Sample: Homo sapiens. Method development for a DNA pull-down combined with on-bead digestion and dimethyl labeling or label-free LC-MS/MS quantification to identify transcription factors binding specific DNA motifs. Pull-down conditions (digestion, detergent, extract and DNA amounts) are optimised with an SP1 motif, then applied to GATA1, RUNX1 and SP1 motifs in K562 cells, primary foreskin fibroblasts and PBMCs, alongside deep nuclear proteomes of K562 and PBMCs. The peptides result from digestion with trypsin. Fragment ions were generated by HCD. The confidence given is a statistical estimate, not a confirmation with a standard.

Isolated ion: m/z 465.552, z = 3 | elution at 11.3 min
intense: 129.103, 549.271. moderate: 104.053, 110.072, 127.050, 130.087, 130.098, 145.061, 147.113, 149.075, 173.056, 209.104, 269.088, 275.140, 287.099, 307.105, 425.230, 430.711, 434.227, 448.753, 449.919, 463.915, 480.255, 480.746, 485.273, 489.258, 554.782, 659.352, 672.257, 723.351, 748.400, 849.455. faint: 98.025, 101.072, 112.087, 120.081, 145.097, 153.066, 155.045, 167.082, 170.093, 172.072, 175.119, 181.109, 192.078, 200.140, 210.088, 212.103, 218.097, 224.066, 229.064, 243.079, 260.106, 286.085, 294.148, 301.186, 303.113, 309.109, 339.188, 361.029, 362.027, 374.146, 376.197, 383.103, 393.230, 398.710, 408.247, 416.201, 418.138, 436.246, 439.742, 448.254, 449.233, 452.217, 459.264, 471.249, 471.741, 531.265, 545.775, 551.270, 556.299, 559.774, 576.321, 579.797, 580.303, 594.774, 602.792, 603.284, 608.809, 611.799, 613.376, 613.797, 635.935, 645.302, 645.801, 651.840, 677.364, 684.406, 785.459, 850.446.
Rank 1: DGNMQTAKPSAM[Oxidation]K
Conf.: 0.99
Modified residues: oxidation on M12 | Molecular formula: C55H95N17O21S2 | Bond coverage: 10 of 12 | Protein: DNA ligase 3 (LIG3, P49916) | Organism: Homo sapiens | Measured neutral mass: 1393.634 Da | Stretches of unproven order: D1-G2, S10-A11
Fragment annotation:
101.072  imm Q
104.053  imm M
129.103  y1-H2O
130.087  y1-NH3
145.061  a2
147.113  y1
155.045  b2-H2O
172.072  int(GN)
173.056  b2
200.140  int(AK)
218.097  y4-NH3++
260.106  int(MQ)
269.088  b3-H2O
275.140  y5++
287.099  b3
294.148  y2
301.186  y3-CH4SO
303.113  int(GNM)
339.188  y6++
374.146  int(NMQ)
393.230  y8-CH4SO++
418.138  b4
425.230  y8++
452.217  y4
480.255  y9-H2O++
480.746  y9-NH3++
485.273  y5-CH4SO
489.258  y9++
531.265  y5-H2O
545.775  y10-H2O++
549.271  y5
554.782  y10++
579.797  y11-CH4SO++
580.303  y11-CH4SO++ 13C
602.792  y11-H2O++
603.284  y11-NH3++
611.799  y11++
659.352  y6-H2O
677.364  y6
684.406  y7-CH4SO
748.400  y7
849.455  y8